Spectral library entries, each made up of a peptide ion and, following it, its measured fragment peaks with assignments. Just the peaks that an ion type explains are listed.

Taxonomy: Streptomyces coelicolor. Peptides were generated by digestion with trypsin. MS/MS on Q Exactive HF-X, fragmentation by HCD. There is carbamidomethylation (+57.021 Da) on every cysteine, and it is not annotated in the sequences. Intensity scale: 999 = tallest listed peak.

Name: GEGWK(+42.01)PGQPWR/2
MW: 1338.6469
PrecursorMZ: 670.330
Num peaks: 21
126.091 441 imm. K(ac)-NH3
143.118 44 imm. K(ac)
159.076 37 a2
159.091 159 imm. W
175.119 105 y1
187.071 44 b2
244.107 45 int GW
283.139 29 int PGQ
402.177 90 a4
414.211 59 int GWK(+42.01)
430.171 39 b4
441.219 49 y3-NH3
455.748 40 y7(2+)
458.250 135 y3
572.280 45 a5
600.276 49 b5
643.330 43 y5
723.357 35 y6-NH3
740.383 999 y6
910.490 162 y7
1153.587 31 y9
How sure: 99%

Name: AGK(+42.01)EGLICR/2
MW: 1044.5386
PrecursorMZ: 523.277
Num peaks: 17
101.071 41 a2
126.091 999 imm. K(ac)-NH3
129.066 58 b2
143.118 93 imm. K(ac)
171.113 43 int GL
175.119 254 y1
228.134 128 int GK(+42.01)
282.144 41 b3-NH3
299.171 324 b3
318.122 63 y2-NH3
335.148 125 y2
357.177 52 int GK(+42.01)E
448.234 140 y3
459.248 45 y7(2+)
618.338 566 y5
729.371 82 y6-H2O
747.381 559 y6
How sure: 99%

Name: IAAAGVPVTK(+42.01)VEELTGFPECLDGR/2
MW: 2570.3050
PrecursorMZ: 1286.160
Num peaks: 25
169.133 83 int VP-CO
185.128 103 b2
197.128 98 int VP
228.134 77 int AGV
232.140 421 y2
256.165 156 b3
271.139 256 int AAAG
299.171 260 int AAGV
325.186 96 int AGVP
347.166 100 y3
455.297 334 a6
468.281 225 int PVTK(+42.01)
483.292 302 b6
567.349 249 int PVTK(+42.01)V
620.281 145 y5
696.393 123 int PVTK(+42.01)VE
846.376 999 y7
993.445 156 y8
1050.465 413 y9
1151.513 364 y10
1264.598 181 y11
1393.638 119 y12
1522.686 221 y13
1621.753 130 y14
2089.022 221 y18
How sure: 99%

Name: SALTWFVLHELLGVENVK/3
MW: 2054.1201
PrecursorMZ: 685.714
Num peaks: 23
110.072 350 imm. H
129.102 258 y1-H2O
131.081 999 a2
147.113 258 y1
159.076 810 b2
159.091 333 imm. W
215.139 273 int LT
254.149 259 b3-H2O
272.160 336 b3
288.134 306 int TW
360.224 231 y3
435.199 240 int TWF
489.264 240 y4
569.316 289 y10(2+)
645.356 685 y6
748.926 246 y13(2+)
749.426 259 y13(2+) isotope
758.440 342 y7
841.966 253 y14(2+)
871.522 326 y8
892.489 262 y15(2+)
1000.567 353 y9
1137.624 410 y10
How sure: 99%